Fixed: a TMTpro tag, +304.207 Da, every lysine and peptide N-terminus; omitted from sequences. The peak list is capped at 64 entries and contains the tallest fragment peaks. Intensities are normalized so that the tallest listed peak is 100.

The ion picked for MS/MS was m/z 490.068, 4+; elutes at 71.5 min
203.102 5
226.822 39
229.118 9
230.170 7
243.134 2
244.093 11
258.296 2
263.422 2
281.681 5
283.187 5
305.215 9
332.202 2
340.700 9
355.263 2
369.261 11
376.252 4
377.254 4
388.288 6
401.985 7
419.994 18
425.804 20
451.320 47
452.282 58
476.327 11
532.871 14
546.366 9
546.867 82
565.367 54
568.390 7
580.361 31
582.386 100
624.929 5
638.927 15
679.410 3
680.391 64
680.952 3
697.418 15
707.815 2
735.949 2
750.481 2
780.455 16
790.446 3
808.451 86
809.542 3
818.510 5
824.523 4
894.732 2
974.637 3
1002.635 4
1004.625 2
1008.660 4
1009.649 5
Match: KLELALTEK (prob. 99%)
Mods: only the fixed ones; Elemental formula: C71[13C]21H160N14[15N]6O24; Theoretical neutral mass: 1956.2441 Da; Bonds covered: 7 of 8; From protein: Adenylosuccinate synthetase (purA, Q6MN06); Residues: 161-169; Organism: Bdellovibrio bacteriovorus; Order taken from the database: E3-L4
Ion assignments:
* 451.320 = y1
* 580.361 = y2
* 369.261 = b1++
* 425.804 = b2++
* 546.867 = b4++
* 582.386 = b5++
* 638.927 = b6++
* 281.681 = y2-H2O++
* 332.202 = y3-H2O++
* 305.215 = intact tag

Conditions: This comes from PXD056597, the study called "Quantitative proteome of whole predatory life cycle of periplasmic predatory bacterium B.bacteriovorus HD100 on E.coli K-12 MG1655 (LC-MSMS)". The origin of the sample is Bdellovibrio bacteriovorus HD100. Conditions of this sample: strain: HD100 and K-12 MG1655; material: cell pellet; genotype: wild type; medium: Ca/HEPES buffer. The peptides come from proteins digested with trypsin. The measurements were made on Orbitrap Fusion Lumos.